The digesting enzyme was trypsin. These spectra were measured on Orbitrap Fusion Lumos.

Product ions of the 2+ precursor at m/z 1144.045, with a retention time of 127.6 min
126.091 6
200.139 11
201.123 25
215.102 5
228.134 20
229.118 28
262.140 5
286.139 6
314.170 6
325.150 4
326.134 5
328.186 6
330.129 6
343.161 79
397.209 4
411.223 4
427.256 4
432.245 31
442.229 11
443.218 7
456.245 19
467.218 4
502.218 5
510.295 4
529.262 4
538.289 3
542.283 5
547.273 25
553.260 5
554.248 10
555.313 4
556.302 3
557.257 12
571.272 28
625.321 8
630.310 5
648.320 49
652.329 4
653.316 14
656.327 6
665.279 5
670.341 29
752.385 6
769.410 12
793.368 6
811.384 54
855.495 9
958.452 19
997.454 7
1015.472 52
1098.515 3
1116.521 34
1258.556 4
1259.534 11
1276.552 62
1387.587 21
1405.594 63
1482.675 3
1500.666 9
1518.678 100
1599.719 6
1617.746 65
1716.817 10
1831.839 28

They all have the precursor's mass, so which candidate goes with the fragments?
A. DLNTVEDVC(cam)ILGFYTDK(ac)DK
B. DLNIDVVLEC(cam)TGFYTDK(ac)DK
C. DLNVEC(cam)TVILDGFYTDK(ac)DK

Final answer: B, DLNIDVVLEC(cam)TGFYTDK(ac)DK.

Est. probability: 90%
Annotation:
  1518.678 y12
  343.161 b3
  1617.746 y13
  1405.594 y11
  1276.552 y10
  811.384 y6
  1015.472 y8
  648.320 y5
  1116.521 y9
  432.245 y3
  670.341 b6
  571.272 b5
  229.118 b2
  1831.839 y15
  201.123 a2
  547.273 y4
  1387.587 y11-18
  228.134 LN internal
  958.452 y7
  456.245 b4
  653.316 b6-17
  769.410 b7
  1259.534 y10-17
  200.139 LN-28 internal
  442.229 NIDV internal
  554.248 b5-17
  1716.817 y14
  1500.666 y12-18
  997.454 y8-18
  314.170 DVV internal
  286.139 DK(ac) internal
  793.368 y6-18
  328.186 IDV internal
  126.091 Imm-K(ac)-17
  752.385 b7-17
  262.140 y2
  502.218 TDK(ac)D internal
  215.102 DV internal
  326.134 b3-17
  630.310 y5-18
  553.260 b5-18
  325.150 b3-18
  652.329 b6-18
  427.256 IDVV internal
  529.262 y4-18
  1098.515 y9-18